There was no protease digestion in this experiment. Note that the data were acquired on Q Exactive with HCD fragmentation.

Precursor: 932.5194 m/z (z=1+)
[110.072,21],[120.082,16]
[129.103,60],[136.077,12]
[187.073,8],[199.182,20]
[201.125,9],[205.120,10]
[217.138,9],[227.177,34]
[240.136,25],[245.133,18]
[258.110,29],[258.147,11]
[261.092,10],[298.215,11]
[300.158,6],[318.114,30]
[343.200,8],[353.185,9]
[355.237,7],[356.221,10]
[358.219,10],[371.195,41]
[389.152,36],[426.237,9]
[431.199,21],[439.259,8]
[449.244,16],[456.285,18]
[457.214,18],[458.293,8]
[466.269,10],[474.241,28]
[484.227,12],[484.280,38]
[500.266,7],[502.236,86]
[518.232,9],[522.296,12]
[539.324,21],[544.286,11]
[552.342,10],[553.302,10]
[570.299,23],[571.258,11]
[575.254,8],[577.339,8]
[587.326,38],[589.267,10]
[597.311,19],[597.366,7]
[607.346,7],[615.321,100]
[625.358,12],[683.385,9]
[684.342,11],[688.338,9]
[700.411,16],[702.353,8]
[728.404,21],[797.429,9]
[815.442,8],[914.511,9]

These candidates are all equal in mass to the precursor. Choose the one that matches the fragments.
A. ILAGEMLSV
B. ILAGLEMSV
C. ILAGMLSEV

ILAGEMLSV, labeled A.

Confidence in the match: 0.99
Peak annotations:
199.182	a2
205.120	y2
227.177	b2
258.110	int. AGE
298.215	b3
318.114	int. GEM
355.237	b4
371.195	int. LAGE
389.152	int. AGEM
431.199	int. GEML
449.244	y4
456.285	a5
466.269	b5-H2O
484.280	b5
587.326	a6
597.311	b6-H2O
615.321	b6
688.338	y7-H2O
700.411	a7
728.404	b7
797.429	b8-H2O
815.442	b8
914.511	precursor-H2O